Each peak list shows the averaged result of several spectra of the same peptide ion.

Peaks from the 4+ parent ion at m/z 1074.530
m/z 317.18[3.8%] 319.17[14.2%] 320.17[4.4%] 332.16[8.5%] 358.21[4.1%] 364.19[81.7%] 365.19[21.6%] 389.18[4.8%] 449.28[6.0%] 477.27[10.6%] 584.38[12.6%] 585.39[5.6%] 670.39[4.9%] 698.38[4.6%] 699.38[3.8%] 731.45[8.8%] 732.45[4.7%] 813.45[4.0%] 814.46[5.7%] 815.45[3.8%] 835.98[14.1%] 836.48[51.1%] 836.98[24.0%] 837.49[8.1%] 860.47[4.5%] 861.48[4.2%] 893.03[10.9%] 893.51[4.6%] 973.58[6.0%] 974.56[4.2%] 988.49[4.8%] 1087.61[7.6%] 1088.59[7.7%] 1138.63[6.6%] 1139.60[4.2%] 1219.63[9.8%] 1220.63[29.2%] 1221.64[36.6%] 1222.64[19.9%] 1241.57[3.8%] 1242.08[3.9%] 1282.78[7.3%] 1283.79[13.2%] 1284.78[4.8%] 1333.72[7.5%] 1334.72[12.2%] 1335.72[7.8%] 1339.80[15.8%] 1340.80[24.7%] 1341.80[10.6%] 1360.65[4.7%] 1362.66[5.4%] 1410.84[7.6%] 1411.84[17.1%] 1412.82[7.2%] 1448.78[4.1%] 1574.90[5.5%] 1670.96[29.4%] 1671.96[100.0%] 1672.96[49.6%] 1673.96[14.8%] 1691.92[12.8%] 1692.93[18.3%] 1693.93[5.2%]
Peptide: GRVEEFAAQLGSDIVLQC[Carbamidomethyl]DVAEDASIDTMFAELGKVWPK (90%)
Molecular formula: C189H296N48O62S2
Share of listed intensity explained: 4%
Source protein: Enoyl-[acyl-carrier-protein] reductase [NADH] FabI (fabI, P0AEK4)
Position in protein: 46-84
Labelled peaks: y22^2+ at 1241.57, y25^2+ at 1411.84, b8 at 860.47, b9 at 988.49, b13 at 1360.65

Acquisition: Source organism: Escherichia coli. Fragmentation | HCD. The fragment scans are low resolution (about ±0.5 m/z).